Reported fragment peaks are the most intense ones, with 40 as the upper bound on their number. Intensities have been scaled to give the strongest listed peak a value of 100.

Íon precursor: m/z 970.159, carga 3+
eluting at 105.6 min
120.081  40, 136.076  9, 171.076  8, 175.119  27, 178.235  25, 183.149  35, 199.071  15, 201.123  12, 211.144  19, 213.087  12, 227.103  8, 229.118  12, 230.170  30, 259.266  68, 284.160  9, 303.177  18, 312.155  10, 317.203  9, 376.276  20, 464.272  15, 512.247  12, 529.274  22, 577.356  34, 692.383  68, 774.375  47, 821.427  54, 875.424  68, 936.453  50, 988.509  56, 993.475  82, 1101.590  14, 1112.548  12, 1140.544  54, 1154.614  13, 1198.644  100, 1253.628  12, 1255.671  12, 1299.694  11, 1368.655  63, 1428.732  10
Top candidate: (+229.16)-SFLDENGFLDIETPILTGSTPEGAR
Probability: 90%
Elemental formula: C126[13C]4H203N30[15N]O44
Intensity explained: 60%
Cleavages seen: 15 of 24
Order not shown by the fragments: N6-I11, G18-T20, P21-E22, G23-A24
Ions assigned: y12 (1198.64), y9 (875.42), b4 (692.38), y10 (988.51), b5 (821.43), y8 (774.38), imm. F (120.08), int PI-CO (183.15), b3 (577.36), tag ion (230.17), y1 (175.12), y5 (529.27), int PI (211.14), y3 (303.18), b2 (464.27), y11 (1101.59), int LD (229.12), int LD-CO (201.12), y5-NH3 (512.25), y13 (1299.69), y14 (1428.73), b1 (317.20), int PE (227.10)

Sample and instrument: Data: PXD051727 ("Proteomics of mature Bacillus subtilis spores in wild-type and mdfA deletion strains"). Sample: Bacillus subtilis PY79. Sample details: strain: PY79; material: mature spores; extract: high pH reversed-phase peptide fraction; fraction: 2. The peptides come from proteins digested with trypsin. Run on Orbitrap Fusion.